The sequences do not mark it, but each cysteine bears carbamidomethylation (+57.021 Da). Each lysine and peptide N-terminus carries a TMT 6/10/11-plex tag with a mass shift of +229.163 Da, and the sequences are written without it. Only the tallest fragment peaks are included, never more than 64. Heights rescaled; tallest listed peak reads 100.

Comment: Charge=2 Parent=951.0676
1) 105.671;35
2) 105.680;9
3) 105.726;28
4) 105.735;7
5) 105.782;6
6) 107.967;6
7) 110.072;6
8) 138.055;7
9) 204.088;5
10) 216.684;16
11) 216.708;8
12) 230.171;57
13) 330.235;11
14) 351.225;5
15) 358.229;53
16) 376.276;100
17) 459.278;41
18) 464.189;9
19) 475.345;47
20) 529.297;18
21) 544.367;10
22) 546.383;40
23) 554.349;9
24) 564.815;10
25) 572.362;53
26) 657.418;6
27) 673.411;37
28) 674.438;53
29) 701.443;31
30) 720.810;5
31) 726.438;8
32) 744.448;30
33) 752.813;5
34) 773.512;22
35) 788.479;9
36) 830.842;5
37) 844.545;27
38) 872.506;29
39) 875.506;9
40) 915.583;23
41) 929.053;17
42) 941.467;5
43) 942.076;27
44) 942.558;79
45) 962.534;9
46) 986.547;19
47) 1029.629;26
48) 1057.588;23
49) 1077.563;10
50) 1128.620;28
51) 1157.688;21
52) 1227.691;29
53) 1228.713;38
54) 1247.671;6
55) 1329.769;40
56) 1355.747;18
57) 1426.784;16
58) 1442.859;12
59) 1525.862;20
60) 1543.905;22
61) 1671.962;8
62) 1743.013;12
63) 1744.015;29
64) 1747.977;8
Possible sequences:
#1 QTITAQNAAVQAVK | very strong, 99%
Mods: only the fixed ones | Chemical formula: C77[13C]8H147N21[15N]2O25 | Precursor mass error: +3.1 ppm | Matched intensity: 74% | From protein: MICOS complex subunit Mic60 (Immt, Q3KR86) | Residues: 189-202 | Protein's organism: Rattus norvegicus | Measured neutral mass: 1900.121 Da | Order taken from the database: none
Assignments:
376.276 y1+
475.345 y2+
546.383 y3+
674.438 y4+
773.512 y5+
844.545 y6+
915.583 y7+
1029.629 y8+
1157.688 y9+
1228.713 y10+
1329.769 y11+
1442.859 y12+
1543.905 y13+
358.229 b1+
459.278 b2+
572.362 b3+
673.411 b4+
744.448 b5+
872.506 b6+
986.547 b7+
1057.588 b8+
1128.620 b9+
1227.691 b10+
1355.747 b11+
1426.784 b12+
1525.862 b13+
657.418 y4-NH3+
554.349 b3-H2O+
726.438 b5-H2O+
330.235 a1+
544.367 a3+
942.558 prec-NH3++
230.171 cleaved tag

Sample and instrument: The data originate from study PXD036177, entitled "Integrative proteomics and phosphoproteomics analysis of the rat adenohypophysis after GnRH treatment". The sample derives from Rattus norvegicus. Sample conditions: material: adenohypophysis; multiplexed conditions: negative control and GnRH (gonadorelin) treated. Digestion enzyme: trypsin. MS2 spectra: HCD, acquired on Q Exactive HF.